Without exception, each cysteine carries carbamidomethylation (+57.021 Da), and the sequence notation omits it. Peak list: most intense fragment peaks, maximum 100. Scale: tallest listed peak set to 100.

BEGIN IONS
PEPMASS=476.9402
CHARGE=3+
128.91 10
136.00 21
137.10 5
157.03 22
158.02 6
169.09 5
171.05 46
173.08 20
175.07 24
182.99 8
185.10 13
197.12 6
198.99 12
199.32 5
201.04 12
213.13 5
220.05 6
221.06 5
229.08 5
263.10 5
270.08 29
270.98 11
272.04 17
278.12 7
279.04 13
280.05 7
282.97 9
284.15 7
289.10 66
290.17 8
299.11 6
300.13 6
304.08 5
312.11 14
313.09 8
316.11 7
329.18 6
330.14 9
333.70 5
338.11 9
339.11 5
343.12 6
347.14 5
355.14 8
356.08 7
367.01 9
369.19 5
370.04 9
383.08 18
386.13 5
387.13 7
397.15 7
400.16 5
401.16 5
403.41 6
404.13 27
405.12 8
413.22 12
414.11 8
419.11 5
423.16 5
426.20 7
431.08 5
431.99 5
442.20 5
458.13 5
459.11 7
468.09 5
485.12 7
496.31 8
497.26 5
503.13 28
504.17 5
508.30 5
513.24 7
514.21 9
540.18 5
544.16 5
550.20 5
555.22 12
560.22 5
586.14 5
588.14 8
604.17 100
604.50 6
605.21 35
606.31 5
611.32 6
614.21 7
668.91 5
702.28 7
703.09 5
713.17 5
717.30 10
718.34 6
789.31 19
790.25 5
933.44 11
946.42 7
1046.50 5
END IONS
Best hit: VVAIIDTITVDNR (almost certain)
Elemental formula: C62H109N17O21
Calculated monoisotopic mass: 1427.7984 Da
Intensity explained: 46%
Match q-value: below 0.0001
Source protein: Carboxysome shell vertex protein CcmL (ccmL, Q10XY2)
Taxon: Trichodesmium erythraeum
What each peak is:
604.17	y5
289.10	y2
171.05	a2
270.08	b3
503.13	y4
404.13	y3
175.07	y1
157.03	y1-H2O
383.08	b4
272.04	y2-NH3
413.22	b8²⁺
198.99	b2
933.44	y8
717.30	y6
355.14	a4
496.31	b5
405.12	y3 isotope
485.12	y4-H2O
513.24	b10²⁺
611.32	b6
718.34	y6 isotope
504.17	y4 isotope
1046.50	y9
386.13	y3-H2O

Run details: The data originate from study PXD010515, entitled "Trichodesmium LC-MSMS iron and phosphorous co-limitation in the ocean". Taxon: Trichodesmium erythraeum IMS101. Recorded for this sample: strain: IMS101. The sample was digested using trypsin. Analysis was carried out on Orbitrap Fusion. Fragment m/z values are accurate only to about 0.5.